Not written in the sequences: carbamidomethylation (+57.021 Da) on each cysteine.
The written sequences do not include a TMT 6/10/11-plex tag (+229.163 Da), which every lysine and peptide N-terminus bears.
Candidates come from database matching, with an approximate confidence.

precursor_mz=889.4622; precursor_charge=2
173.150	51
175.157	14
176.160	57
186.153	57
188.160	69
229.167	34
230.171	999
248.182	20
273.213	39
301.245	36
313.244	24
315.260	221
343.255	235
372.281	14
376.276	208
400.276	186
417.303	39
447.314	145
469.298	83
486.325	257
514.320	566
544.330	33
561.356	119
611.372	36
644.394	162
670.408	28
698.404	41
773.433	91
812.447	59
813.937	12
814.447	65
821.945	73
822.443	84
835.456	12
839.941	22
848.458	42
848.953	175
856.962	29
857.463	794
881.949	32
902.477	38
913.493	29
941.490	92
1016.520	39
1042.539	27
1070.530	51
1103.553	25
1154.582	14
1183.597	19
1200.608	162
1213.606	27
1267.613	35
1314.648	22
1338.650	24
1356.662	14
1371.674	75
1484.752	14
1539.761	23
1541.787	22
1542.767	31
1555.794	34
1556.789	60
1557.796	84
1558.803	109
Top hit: LGNPSNEEM[+15.9949]NAK
Probability: 99%
Molecular formula: C68[13C]8H126N18[15N]2O26S
Intensity explained: 76%
From protein: Myosin light chain 1/3, skeletal muscle isoform (Myl1, P05977)
Position in protein: 89-100
Organism: Mus musculus
Observed mass: 1776.910 Da
Peak labels: 230.171 [intact tag]; 315.260 [a1]; 343.255 [b1]; 372.281 [a2]; 376.276 [y1]; 400.276 [b2]; 447.314 [y2]; 486.325 [a3]; 514.320 [b3]; 544.330 [y3-NH3]; 561.356 [y3]; 611.372 [b4]; 644.394 [y4-CH4SO]; 670.408 [a5]; 698.404 [b5]; 773.433 [y5-CH4SO]; 812.447 [b6]; 857.463 [prec-CH4SO(2+)]; 902.477 [y6-CH4SO]; 913.493 [a7]; 941.490 [b7]; 1016.520 [y7-CH4SO]; 1042.539 [a8]; 1070.530 [b8]; 1103.553 [y8-CH4SO]; 1200.608 [y9-CH4SO]; 1267.613 [b10-CH4SO]; 1314.648 [y10-CH4SO]; 1338.650 [b11-CH4SO]; 1371.674 [y11-CH4SO]

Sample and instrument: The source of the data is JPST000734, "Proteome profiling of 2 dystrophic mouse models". The sample under study is from Mus musculus. Proteolytic enzyme: trypsin. The instrument in this experiment was Q Exactive; ions were fragmented by HCD.